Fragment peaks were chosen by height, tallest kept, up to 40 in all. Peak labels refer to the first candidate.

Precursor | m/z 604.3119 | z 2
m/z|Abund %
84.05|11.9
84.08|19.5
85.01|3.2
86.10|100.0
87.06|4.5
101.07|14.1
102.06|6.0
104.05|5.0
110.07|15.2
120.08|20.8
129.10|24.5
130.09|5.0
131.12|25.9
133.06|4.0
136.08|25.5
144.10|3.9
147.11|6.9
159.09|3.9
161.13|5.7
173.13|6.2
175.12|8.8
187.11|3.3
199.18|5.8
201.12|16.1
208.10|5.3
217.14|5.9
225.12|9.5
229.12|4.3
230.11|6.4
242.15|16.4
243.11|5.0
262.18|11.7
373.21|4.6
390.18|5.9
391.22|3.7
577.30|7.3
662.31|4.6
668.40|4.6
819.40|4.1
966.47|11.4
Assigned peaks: y1 = 147.11, y3 = 391.22, y4 = 577.30, y6 = 819.40, y7 = 966.47, b2 = 242.15, y1-H2O = 129.10, y1-NH3 = 130.09, y3-H2O = 373.21, b2-NH3 = 225.12, internal NQ = 243.11, internal QFN = 390.18, imm(Q-NH3) = 84.05, imm(K-NH3) = 84.08, imm(L/I) = 86.10, imm(N) = 87.06, imm(Q) = 101.07, imm(F) = 120.08, imm(W) = 159.09
Best candidate: LQFNQWE[Methyl]TK
Posterior probability: 45%
Precursor neutral mass: 1206.609 Da

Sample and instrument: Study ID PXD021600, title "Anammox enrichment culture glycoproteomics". Species listed for the study: Candidatus Kuenenia stuttgartensis and Candidatus Brocadia sapporoensis. The sample: material: enrichment culture biomass. Digestion was done with trypsin. Fragmentation was carried out by HCD, with Q Exactive as the instrument.